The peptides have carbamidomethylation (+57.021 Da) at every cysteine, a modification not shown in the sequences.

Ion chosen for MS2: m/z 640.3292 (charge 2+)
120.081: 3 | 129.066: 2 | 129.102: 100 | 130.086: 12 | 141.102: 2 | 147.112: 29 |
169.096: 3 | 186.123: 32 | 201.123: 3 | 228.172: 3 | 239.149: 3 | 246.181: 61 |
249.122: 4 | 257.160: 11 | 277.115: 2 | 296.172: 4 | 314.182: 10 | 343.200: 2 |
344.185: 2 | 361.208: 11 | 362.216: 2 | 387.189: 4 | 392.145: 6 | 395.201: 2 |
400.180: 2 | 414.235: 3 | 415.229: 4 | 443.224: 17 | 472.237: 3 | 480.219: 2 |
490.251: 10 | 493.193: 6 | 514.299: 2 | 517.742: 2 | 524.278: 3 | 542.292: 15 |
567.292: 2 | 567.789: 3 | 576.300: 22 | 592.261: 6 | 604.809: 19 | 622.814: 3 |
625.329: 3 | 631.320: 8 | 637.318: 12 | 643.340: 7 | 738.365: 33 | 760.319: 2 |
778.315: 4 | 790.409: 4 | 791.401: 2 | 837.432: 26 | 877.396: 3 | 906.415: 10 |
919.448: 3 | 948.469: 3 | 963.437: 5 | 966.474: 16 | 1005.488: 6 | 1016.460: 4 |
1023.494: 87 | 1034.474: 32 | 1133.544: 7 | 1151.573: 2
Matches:
- AGKGEVTFEDVK: 0.99
PTMs: none; Bond coverage: 11 of 11; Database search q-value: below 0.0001; Protein: Electrogenic aspartate/glutamate antiporter SLC25A13, mitochondrial (SLC25A13, Q9UJS0); Protein positions: 102-113; Species: Homo sapiens
Identified fragments:
120.081,imm F
129.066,b2
129.102,y1-H2O
130.086,y1-NH3
147.112,y1
186.123,int(GK)
201.123,int(VT)
228.172,y2-H2O
239.149,b3-H2O
246.181,y2
249.122,int(TF)
257.160,b3
296.172,b4-H2O
314.182,b4
343.200,y3-H2O
361.208,y3
387.189,int(GEVT)
392.145,int(FED)
414.235,int(KGEV)
415.229,a5
443.224,b5
472.237,y4-H2O
490.251,y4
493.193,int(TFED)
514.299,a6
517.742,b10^2+
524.278,b6-H2O
542.292,b6
567.292,y10-H2O^2+
567.789,y10-NH3^2+
576.300,y10^2+
604.809,y11^2+
625.329,b7-H2O
631.320,prec-H2O^2+
637.318,y5
643.340,b7
738.365,y6
790.409,b8
837.432,y7
919.448,b9
948.469,y8-H2O
966.474,y8
1005.488,y9-H2O
1016.460,b10-H2O
1023.494,y9
1034.474,b10
1133.544,b11

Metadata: In terms of species, the sample is from Homo sapiens. Proteins were subjected to digestion with trypsin. The instrument used was Orbitrap Fusion Lumos.